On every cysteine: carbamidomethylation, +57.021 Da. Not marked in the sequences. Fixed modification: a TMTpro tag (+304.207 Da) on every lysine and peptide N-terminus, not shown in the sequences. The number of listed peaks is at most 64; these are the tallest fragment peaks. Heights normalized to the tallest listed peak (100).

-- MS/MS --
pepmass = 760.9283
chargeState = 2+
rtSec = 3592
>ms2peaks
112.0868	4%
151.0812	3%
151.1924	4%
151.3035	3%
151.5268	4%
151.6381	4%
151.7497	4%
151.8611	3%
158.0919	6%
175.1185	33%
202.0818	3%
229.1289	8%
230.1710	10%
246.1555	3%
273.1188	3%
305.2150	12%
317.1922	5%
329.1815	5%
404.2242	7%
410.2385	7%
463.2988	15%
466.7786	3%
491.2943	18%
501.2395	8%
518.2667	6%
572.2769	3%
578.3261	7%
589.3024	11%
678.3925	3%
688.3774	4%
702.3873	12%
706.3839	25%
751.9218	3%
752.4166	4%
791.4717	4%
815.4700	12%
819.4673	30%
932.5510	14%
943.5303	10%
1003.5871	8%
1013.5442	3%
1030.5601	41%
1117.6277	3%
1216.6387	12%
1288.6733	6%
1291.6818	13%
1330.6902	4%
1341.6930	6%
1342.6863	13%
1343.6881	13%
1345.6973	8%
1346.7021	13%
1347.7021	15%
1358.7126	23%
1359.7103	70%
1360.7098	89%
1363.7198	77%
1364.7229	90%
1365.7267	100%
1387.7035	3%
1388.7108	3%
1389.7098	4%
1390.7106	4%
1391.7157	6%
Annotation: 175.1185 y1, 246.1555 y2, 317.1922 y3, 404.2242 y4, 518.2667 y5, 589.3024 y6, 702.3873 y7, 815.4700 y8, 943.5303 y9, 1030.5601 y10, 491.2943 b1, 578.3261 b2, 706.3839 b3, 819.4673 b4, 932.5510 b5, 1003.5871 b6, 1117.6277 b7, 158.0919 y1-NH3, 229.1289 y2-NH3, 501.2395 y5-NH3, 572.2769 y6-NH3, 1013.5442 y10-NH3, 688.3774 b3-H2O, 463.2988 a1, 678.3925 a3, 791.4717 a4, 751.9218 parent-H2O^2, 752.4166 parent-NH3^2, 273.1188 ANS internal, 329.1815 SQL internal, 112.0868 imm R-NH3, 305.2150 intact tag
Peptide: WSQLLANSAAR
Reliability: 99%
Formula: C61[13C]7H110N18[15N]2O19; Theoretical neutral mass: 1519.8432 Da; Intensity explained: 35%; Backbone bonds with an ion: 10 of 10; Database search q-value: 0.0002; Protein match: Spectrin alpha chain, non-erythrocytic 1 (SPTAN1, Q13813); Location: 2065-2075; Taxon: Homo sapiens; Neutral mass: 1519.842 Da

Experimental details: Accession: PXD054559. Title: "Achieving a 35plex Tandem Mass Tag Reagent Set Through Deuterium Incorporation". Source organism: Homo sapiens. Experimental condition: material: cells. Proteins were subjected to digestion with trypsin. Peptides were fragmented with HCD.